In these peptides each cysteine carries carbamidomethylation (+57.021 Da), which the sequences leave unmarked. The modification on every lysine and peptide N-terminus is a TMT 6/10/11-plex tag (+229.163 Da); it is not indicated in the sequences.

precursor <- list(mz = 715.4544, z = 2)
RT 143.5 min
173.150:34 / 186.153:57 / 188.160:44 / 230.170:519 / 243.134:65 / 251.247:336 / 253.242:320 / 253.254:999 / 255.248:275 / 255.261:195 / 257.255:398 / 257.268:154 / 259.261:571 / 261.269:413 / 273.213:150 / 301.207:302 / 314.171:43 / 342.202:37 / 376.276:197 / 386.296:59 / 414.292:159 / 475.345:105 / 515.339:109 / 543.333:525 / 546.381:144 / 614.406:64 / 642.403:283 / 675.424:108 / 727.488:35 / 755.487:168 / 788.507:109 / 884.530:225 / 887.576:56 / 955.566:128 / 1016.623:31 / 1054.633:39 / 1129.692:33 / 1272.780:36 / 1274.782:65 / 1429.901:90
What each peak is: 376.276 y1, 475.345 y2, 546.381 y3, 675.424 y4, 788.507 y5, 887.576 y6, 1016.623 y7, 301.207 b1, 414.292 b2, 543.333 b3, 642.403 b4, 755.487 b5, 884.530 b6, 955.566 b7, 1054.633 b8, 273.213 a1, 386.296 a2, 515.339 a3, 614.406 a4, 727.488 a5, 1429.901 prec, 314.171 int. LEA, 342.202 int. LEV, 230.170 tag ion
Assignment: ALEVLEAVK, probability 99%
Modified residues: only the fixed ones
Theoretical neutral mass: 1428.8958 Da
Precursor error: -1.1 ppm
Intensity explained: 48%
Bond coverage: 8 of 8
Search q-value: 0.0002
From protein: T-complex protein 1 subunit zeta (MGAL_10B007667, A0A8B6F9J1)
Taxon: Mytilus galloprovincialis
Order taken from the database: none

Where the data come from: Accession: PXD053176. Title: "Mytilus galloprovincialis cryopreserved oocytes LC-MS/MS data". This sample is of Mytilus galloprovincialis origin. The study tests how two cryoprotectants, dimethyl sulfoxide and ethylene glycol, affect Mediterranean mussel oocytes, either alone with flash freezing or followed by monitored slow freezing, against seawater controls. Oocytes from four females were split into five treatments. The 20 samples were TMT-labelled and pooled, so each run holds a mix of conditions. The sample: material: oocytes; multiplexed conditions: seawater control, DMSO 1.5 M, ethylene glycol 1.5 M, each cryoprotectant with flash freezing or monitored slow freezing; fraction: 5. Enzyme: trypsin. The mass spectrometer was LTQ Orbitrap Elite.